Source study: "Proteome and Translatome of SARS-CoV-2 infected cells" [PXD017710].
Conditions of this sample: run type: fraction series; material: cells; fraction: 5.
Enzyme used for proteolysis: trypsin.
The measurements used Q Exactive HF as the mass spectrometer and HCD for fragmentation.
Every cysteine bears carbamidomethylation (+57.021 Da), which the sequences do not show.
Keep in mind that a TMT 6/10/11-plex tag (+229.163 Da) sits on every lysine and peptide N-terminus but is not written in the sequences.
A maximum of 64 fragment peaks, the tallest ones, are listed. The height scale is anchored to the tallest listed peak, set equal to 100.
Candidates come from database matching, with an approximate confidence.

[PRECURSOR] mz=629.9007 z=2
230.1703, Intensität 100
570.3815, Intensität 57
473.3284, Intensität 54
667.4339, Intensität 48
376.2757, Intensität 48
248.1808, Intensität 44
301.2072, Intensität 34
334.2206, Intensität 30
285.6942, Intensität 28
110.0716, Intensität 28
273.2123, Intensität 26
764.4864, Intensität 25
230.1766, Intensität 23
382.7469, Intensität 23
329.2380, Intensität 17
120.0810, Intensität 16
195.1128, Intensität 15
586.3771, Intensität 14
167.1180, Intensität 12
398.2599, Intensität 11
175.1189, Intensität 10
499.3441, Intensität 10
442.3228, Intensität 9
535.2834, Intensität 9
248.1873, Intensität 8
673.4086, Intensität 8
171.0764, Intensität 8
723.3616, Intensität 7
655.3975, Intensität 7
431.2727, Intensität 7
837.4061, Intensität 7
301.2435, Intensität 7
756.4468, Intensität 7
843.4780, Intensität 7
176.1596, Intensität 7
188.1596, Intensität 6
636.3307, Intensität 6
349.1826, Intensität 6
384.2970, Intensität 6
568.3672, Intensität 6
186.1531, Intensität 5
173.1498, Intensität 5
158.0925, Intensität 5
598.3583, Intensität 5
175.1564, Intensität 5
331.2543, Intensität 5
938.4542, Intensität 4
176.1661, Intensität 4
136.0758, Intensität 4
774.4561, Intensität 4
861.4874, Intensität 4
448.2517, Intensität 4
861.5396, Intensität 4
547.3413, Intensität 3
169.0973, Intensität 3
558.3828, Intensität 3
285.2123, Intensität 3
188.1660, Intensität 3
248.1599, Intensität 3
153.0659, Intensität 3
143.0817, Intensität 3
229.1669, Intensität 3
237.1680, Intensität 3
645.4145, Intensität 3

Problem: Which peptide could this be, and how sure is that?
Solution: APPPPPPK - very high, 99%

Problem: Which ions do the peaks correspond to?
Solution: 167.12 internal-PP-CO, 195.11 internal-PP, 230.17 tag ion, 273.21 a1, 301.21 b1, 334.22 y4 2+, 376.28 y1, 382.75 y5 2+, 398.26 b2, 431.27 y6 2+, 473.33 y2, 570.38 y3, 667.43 y4, 764.49 y5, 861.54 y6

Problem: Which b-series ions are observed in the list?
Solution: b1 and b2.

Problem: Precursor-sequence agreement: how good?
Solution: The theoretical m/z is 629.8998, which gives an error of +1.4 ppm.

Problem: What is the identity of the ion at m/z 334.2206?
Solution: The ion observed at m/z 334.2206 is y4 2+. It represents the last 4 residues (PPPK), charge 2+.

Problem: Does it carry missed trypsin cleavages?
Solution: Missed sites: 0.